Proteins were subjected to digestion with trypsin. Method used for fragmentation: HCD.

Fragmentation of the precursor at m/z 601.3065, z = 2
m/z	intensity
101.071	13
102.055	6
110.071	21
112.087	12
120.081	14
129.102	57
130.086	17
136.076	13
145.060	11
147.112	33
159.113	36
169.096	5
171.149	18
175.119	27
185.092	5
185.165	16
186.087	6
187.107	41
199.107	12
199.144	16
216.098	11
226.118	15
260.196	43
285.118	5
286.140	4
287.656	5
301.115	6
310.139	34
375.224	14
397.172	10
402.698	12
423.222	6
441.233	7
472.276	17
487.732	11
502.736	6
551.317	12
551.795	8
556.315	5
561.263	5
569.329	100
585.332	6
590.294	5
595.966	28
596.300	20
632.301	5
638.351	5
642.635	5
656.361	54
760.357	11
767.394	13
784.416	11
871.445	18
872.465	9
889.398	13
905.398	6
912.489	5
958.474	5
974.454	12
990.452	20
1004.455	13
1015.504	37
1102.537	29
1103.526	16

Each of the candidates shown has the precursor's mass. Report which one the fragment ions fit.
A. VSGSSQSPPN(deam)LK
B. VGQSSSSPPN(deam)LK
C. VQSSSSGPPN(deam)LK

A
b and y ions that find a matching peak: 12 for A, 7 for B and 6 for C.

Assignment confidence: very high, 99%
Labelled peaks: {"imm. Q": 101.07, "y1-H2O": 129.10, "y1-NH3": 130.09, "int SG": 145.06, "y1": 147.11, "a2": 159.11, "b2-H2O": 169.10, "int SP": 185.09, "b2": 187.11, "int SQ": 216.10, "b3-H2O": 226.12, "y2": 260.20, "int PPN(deam)": 310.14, "y3": 375.22, "int SPPN(deam)": 397.17, "int PPN(deam)L": 423.22, "y4": 472.28, "y5": 569.33, "y6-H2O": 638.35, "y6": 656.36, "y7-NH3": 767.39, "y7": 784.42, "y8": 871.45, "y9": 958.47, "y10": 1015.50, "y11": 1102.54}